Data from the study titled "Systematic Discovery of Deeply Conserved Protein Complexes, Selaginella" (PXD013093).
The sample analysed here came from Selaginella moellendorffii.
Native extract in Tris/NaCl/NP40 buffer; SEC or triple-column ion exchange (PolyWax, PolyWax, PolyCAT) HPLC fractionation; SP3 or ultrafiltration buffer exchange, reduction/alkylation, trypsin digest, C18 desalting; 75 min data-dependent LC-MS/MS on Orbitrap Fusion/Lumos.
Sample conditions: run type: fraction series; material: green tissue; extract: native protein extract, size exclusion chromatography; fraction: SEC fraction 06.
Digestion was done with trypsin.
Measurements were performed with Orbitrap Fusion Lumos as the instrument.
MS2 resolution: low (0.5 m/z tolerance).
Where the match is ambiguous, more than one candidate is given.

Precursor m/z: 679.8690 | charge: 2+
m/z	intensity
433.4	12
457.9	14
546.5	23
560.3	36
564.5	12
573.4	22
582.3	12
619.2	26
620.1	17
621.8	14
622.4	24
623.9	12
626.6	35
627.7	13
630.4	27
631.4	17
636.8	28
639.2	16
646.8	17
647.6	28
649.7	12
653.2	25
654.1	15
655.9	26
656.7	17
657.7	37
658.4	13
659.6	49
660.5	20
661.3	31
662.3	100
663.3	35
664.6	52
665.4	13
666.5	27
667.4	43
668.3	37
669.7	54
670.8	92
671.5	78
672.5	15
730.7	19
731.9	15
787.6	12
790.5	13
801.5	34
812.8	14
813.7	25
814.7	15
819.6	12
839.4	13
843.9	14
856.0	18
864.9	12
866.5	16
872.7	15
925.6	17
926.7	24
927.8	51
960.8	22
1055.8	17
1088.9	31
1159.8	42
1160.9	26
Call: AKAESAAAIIEER [99%]
Modified residues: none
Precursor mass error: +2.4 ppm
Backbone bonds with an ion: 9 of 12
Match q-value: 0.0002
Assignments:
433.4	12	y3
457.9	14	unknown
546.5	23	y4
560.3	36	unknown
564.5	12	unknown
573.4	22	unknown
582.3	12	unknown
619.2	26	unknown
620.1	17	unknown
621.8	14	unknown
622.4	24	unknown
623.9	12	unknown
626.6	35	unknown
627.7	13	unknown
630.4	27	unknown
631.4	17	unknown
636.8	28	unknown
639.2	16	unknown
646.8	17	unknown
647.6	28	unknown
649.7	12	unknown
653.2	25	unknown
654.1	15	unknown
655.9	26	unknown
656.7	17	unknown
657.7	37	unknown
658.4	13	unknown
659.6	49	y5
660.5	20	y5 M+1
661.3	31	unknown
662.3	100	unknown
663.3	35	unknown
664.6	52	unknown
665.4	13	unknown
666.5	27	unknown
667.4	43	unknown
668.3	37	unknown
669.7	54	unknown
670.8	92	precursor-H2O^2+
671.5	78	unknown
672.5	15	unknown
730.7	19	y6
731.9	15	unknown
787.6	12	unknown
790.5	13	unknown
801.5	34	y7
812.8	14	unknown
813.7	25	b9
814.7	15	b9 M+1
819.6	12	unknown
839.4	13	unknown
843.9	14	unknown
856.0	18	unknown
864.9	12	unknown
866.5	16	unknown
872.7	15	y8
925.6	17	unknown
926.7	24	b10
927.8	51	unknown
960.8	22	unknown
1055.8	17	b11
1088.9	31	y10
1159.8	42	y11
1160.9	26	y11 M+1